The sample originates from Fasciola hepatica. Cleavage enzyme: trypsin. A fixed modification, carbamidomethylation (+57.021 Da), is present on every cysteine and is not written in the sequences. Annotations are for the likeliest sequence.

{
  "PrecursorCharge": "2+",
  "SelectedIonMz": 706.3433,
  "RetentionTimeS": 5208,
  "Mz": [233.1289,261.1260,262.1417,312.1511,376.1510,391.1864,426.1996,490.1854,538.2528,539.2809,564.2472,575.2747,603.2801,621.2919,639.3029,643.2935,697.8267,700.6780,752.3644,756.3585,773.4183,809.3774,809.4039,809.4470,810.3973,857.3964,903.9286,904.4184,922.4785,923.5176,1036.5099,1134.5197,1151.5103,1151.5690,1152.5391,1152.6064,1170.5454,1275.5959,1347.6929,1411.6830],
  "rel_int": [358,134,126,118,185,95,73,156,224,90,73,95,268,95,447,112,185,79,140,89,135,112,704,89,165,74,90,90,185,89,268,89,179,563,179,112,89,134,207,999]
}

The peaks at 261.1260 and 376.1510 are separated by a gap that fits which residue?
For a gap of 115.0250, the match is aspartate (D), with residue mass 115.0269.

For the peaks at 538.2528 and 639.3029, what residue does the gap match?
The gap equals 101.0501 and corresponds to threonine (T), which has a residue mass of 101.0477.

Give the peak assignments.
233.1289 a2, 261.1260 b2, 262.1417 y2, 376.1510 b3, 391.1864 y3, 426.1996 b4-CH4SO, 538.2528 y4, 539.2809 b5-CH4SO, 603.2801 b5, 621.2919 y5-H2O, 639.3029 y5, 697.8267 parent-NH3²⁺, 756.3585 b7-NH3, 809.4039 y7, 857.3964 b8-NH3, 922.4785 y8, 1134.5197 y10-NH3, 1151.5690 y10, 1411.6830 parent

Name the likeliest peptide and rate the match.
M(ox)IDNLGITFEDK
Confidence: 0.99

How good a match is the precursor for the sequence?
Calc. m/z 706.3423, error +1.4 ppm.